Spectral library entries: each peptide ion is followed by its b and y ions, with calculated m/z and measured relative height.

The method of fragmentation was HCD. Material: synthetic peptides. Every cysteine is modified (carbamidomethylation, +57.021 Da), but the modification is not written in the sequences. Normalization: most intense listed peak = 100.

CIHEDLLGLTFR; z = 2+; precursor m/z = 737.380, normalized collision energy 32
175.12 / 33 "y1"
274.12 / 9 "b2"
322.19 / 7 "y2"
411.18 / 38 "b3"
423.24 / 10 "y3"
540.22 / 11 "b4"
593.34 / 41 "y5"
600.82 / 100 "y10 2+"
655.25 / 14 "b5"
657.36 / 8 "y11 2+"
706.42 / 23 "y6"
768.33 / 12 "b6"
819.51 / 34 "y7"
934.54 / 54 "y8"
1063.58 / 82 "y9"
1200.64 / 50 "y10"

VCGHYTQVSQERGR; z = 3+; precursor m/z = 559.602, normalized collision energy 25
194.62 / 3 "y3 2+"
260.11 / 18 "b2"
317.13 / 2 "b3"
366.69 / 1 "y6 2+"
416.23 / 1 "y7 2+"
454.19 / 3 "b4"
480.25 / 1 "y8 2+"
530.78 / 12 "y9 2+"
612.31 / 26 "y10 2+"
617.25 / 3 "b5"
680.84 / 14 "y11 2+"
709.35 / 100 "y12 2+"
789.37 / 19 "y13 2+"

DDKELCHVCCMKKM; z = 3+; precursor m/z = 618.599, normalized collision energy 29
150.06 / 34 "y1"
231.06 / 10 "b2"
278.15 / 73 "y2"
359.16 / 8 "b3"
406.25 / 7 "y3"
449.69 / 42 "b7 2+"
478.71 / 21 "y7 2+"
488.20 / 15 "b4"
499.22 / 36 "b8 2+"
547.24 / 28 "y8 2+"
579.24 / 8 "b9 2+"
601.28 / 26 "b5"
627.26 / 31 "y9 2+"
659.25 / 13 "b10 2+"
683.80 / 52 "y10 2+"
697.32 / 11 "y5"
724.77 / 16 "b11 2+"
748.32 / 100 "y11 2+"
761.31 / 20 "b6"
788.82 / 52 "b12 2+"
812.37 / 40 "y12 2+"
852.87 / 17 "b13 2+"
857.35 / 44 "y6"
869.88 / 9 "y13 2+"
898.37 / 24 "b7"
956.42 / 18 "y7"

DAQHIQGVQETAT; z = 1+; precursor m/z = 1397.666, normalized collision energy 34
187.07 / 2 "b2"
292.15 / 1 "y3"
315.13 / 4 "b3"
421.19 / 1 "y4"
452.19 / 100 "b4"
549.25 / 3 "y5"
565.27 / 56 "b5"
648.32 / 1 "y6"
693.33 / 27 "b6"
705.34 / 1 "y7"
750.35 / 21 "b7"
833.40 / 6 "y8"
849.42 / 18 "b8"
946.48 / 1 "y9"
977.48 / 5 "b9"
1083.54 / 2 "y10"
1106.52 / 3 "b10"
1207.57 / 1 "b11"
1278.61 / 1 "b12"

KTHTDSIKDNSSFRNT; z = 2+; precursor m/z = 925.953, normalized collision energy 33
367.21 / 26 "b3"
390.21 / 12 "y3"
468.26 / 11 "b4"
537.28 / 12 "y4"
583.28 / 28 "b5"
624.31 / 13 "y5"
711.34 / 16 "y6"
742.85 / 15 "y13 2+"
783.40 / 28 "b7"
811.38 / 100 "y14 2+"
825.38 / 96 "y7"
861.91 / 47 "y15 2+"
911.49 / 13 "b8"
940.41 / 57 "y8"
1068.51 / 65 "y9"
1181.59 / 17 "y10"
1268.62 / 45 "y11"
1383.65 / 29 "y12"

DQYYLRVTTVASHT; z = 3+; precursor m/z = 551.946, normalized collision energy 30
120.07 / 24 "y1"
129.07 / 8 "y2 2+"
244.09 / 78 "b2"
257.12 / 20 "y2"
344.16 / 10 "y3"
407.16 / 10 "b3"
415.19 / 12 "y4"
486.27 / 10 "y9 2+"
514.26 / 13 "y5"
520.26 / 4 "b8 2+"
542.81 / 28 "y10 2+"
624.34 / 55 "y11 2+"
655.84 / 6 "b11 2+"
705.87 / 100 "y12 2+"
815.43 / 5 "y8"

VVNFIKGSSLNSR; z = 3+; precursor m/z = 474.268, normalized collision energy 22
175.12 / 1 "y1"
199.14 / 14 "b2"
262.15 / 1 "y2"
288.66 / 1 "y5 2+"
313.19 / 2 "b3"
376.19 / 3 "y3"
424.73 / 3 "y8 2+"
460.26 / 1 "b4"
481.27 / 6 "y9 2+"
489.28 / 1 "y4"
554.81 / 10 "y10 2+"
576.31 / 1 "y5"
611.83 / 100 "y11 2+"
661.36 / 19 "y12 2+"
663.34 / 1 "y6"
720.36 / 5 "y7"
848.46 / 3 "y8"
932.52 / 1 "b9"
961.54 / 1 "y9"

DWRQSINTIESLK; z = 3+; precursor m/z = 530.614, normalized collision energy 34
147.11 / 42 "y1"
260.20 / 20 "y2"
293.64 / 9 "b4 2+"
295.18 / 5 "y5 2+"
302.11 / 12 "b2"
337.16 / 46 "b5 2+"
345.71 / 4 "y6 2+"
347.23 / 50 "y3"
402.73 / 1 "y7 2+"
450.72 / 5 "b7 2+"
458.21 / 11 "b3"
476.27 / 75 "y4"
501.24 / 8 "b8 2+"
586.27 / 20 "b4"
589.36 / 47 "y5"
644.86 / 20 "y11 2+"
673.31 / 100 "b5"
690.40 / 43 "y6"
804.45 / 82 "y7"
900.43 / 10 "b7"
917.53 / 2 "y8"
1001.48 / 5 "b8"

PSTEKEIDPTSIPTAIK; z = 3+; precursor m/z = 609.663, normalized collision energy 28
147.11 / 25 "y1"
185.09 / 31 "b2"
260.20 / 11 "y2"
265.17 / 8 "y5 2+"
286.14 / 10 "b3"
331.23 / 6 "y3"
393.21 / 9 "b7 2+"
415.18 / 5 "b4"
450.72 / 100 "b8 2+"
464.28 / 93 "y9 2+"
499.25 / 22 "b9 2+"
521.79 / 8 "y10 2+"
529.33 / 96 "y5"
543.28 / 7 "b5"
549.77 / 29 "b10 2+"
593.29 / 23 "b11 2+"
698.35 / 7 "b13 2+"
729.45 / 65 "y7"
784.40 / 14 "b15 2+"
785.40 / 19 "b7"
821.95 / 28 "y15 2+"
830.50 / 19 "y8"
865.46 / 47 "y16 2+"
900.43 / 59 "b8"
927.55 / 74 "y9"
1042.58 / 15 "y10"

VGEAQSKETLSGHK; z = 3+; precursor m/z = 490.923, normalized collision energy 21
147.11 / 2 "y1"
157.10 / 8 "b2"
271.16 / 1 "y5 2+"
286.14 / 4 "b3"
321.68 / 2 "y6 2+"
341.19 / 1 "y3"
350.68 / 1 "b7 2+"
357.18 / 1 "b4"
386.20 / 1 "y7 2+"
415.21 / 2 "b8 2+"
428.23 / 6 "y4"
450.25 / 1 "y8 2+"
465.73 / 3 "b9 2+"
493.77 / 4 "y9 2+"
522.27 / 2 "b10 2+"
541.31 / 3 "y5"
557.80 / 5 "y10 2+"
565.79 / 1 "b11 2+"
572.27 / 1 "b6"
593.31 / 16 "y11 2+"
642.36 / 2 "y6"
657.84 / 31 "y12 2+"
662.83 / 2 "b13 2+"
686.35 / 100 "y13 2+"
700.36 / 1 "b7"
771.40 / 1 "y7"
829.41 / 1 "b8"
930.45 / 1 "b9"

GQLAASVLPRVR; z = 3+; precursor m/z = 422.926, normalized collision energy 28
175.12 / 3 "y1"
186.09 / 30 "b2"
264.17 / 1 "y4 2+"
274.19 / 1 "y2"
299.17 / 5 "b3"
320.72 / 2 "y5 2+"
370.21 / 1 "b4"
370.25 / 3 "y6 2+"
413.77 / 12 "y7 2+"
449.29 / 35 "y8 2+"
484.80 / 81 "y9 2+"
527.34 / 5 "y4"
541.35 / 100 "y10 2+"
640.43 / 2 "y5"
739.49 / 1 "y6"
826.53 / 1 "y7"
897.56 / 1 "y8"
968.60 / 1 "y9"

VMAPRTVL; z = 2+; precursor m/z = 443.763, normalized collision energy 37
132.10 / 28 "y1"
231.12 / 23 "b2"
293.19 / 2 "y5 2+"
488.32 / 5 "y4"
585.37 / 62 "y5"
656.41 / 100 "y6"
787.45 / 49 "y7"

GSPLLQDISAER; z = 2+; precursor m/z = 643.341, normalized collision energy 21
145.06 / 1 "b2"
175.12 / 2 "y1"
242.11 / 2 "b3"
304.16 / 1 "y2"
355.20 / 7 "b4"
375.20 / 3 "y3"
462.23 / 7 "y4"
466.25 / 1 "y8 2+"
468.28 / 13 "b5"
571.31 / 100 "y10 2+"
575.31 / 4 "y5"
596.34 / 4 "b6"
614.83 / 1 "y11 2+"
690.34 / 9 "y6"
711.37 / 1 "b7"
818.40 / 22 "y7"
824.45 / 3 "b8"
911.48 / 1 "b9"
931.48 / 11 "y8"
982.52 / 1 "b10"
1044.57 / 2 "y9"
1111.56 / 1 "b11"
1141.62 / 2 "y10"

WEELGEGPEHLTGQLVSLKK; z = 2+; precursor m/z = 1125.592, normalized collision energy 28
147.11 / 15 "y1"
275.21 / 55 "y2"
316.13 / 15 "b2"
445.17 / 33 "b3"
475.32 / 100 "y4"
558.26 / 15 "b4"
687.48 / 21 "y6"
744.32 / 29 "b6"
753.94 / 33 "y14 2+"
838.90 / 28 "b15 2+"
846.97 / 57 "y16 2+"
903.51 / 91 "y17 2+"
968.03 / 93 "y18 2+"
973.60 / 24 "y9"
1032.55 / 44 "y19 2+"
1052.54 / 71 "b19 2+"
1086.69 / 30 "y10"
1223.75 / 22 "y11"
1378.63 / 23 "b12"
1506.86 / 32 "y14"